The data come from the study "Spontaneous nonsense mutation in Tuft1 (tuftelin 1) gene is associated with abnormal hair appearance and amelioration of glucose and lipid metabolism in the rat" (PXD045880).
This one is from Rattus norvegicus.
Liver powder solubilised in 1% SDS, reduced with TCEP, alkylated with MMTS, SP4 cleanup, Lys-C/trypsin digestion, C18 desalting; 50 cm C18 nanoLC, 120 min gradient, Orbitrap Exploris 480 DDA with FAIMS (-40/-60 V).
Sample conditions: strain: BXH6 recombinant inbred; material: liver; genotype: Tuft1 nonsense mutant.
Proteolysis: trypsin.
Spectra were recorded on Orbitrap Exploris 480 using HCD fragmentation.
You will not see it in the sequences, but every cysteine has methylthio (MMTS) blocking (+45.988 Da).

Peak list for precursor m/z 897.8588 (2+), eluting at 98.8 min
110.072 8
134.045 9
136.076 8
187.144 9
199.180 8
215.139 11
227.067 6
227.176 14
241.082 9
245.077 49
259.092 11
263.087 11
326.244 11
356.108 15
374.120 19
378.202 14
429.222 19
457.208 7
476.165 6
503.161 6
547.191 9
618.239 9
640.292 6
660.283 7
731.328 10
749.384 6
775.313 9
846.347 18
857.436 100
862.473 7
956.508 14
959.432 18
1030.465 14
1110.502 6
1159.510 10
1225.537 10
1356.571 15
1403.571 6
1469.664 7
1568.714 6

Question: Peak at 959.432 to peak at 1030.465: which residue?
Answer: The gap amounts to 71.033; the matching residue is alanine (A) at residue mass 71.037.

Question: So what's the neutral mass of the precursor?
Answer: Subtract 1.00728 from the m/z and multiply the result by 2: 1793.703 Da.

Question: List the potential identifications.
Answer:
* APCTQALDLAEEDEED: 99%

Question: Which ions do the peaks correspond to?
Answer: 134.045 -> y1, 245.077 -> y2-H2O, 263.087 -> y2, 374.120 -> y3-H2O, 476.165 -> internal-PCTQ, 503.161 -> internal-EEDE, 618.239 -> b6, 660.283 -> internal-PCTQAL, 731.328 -> b7, 846.347 -> b8, 959.432 -> b9, 1030.465 -> b10, 1159.510 -> b11, 1403.571 -> b13

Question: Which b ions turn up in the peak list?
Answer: b6, b7, b8, b9, b10, b11 and b13.

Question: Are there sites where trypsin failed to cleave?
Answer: None were missed.

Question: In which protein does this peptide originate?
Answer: Metaxin-1 (Mtx1, A0A0G2JU49), residues 457 to 472 (not unique: other genes encoding it, 1).

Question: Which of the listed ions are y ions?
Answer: y1 and y2.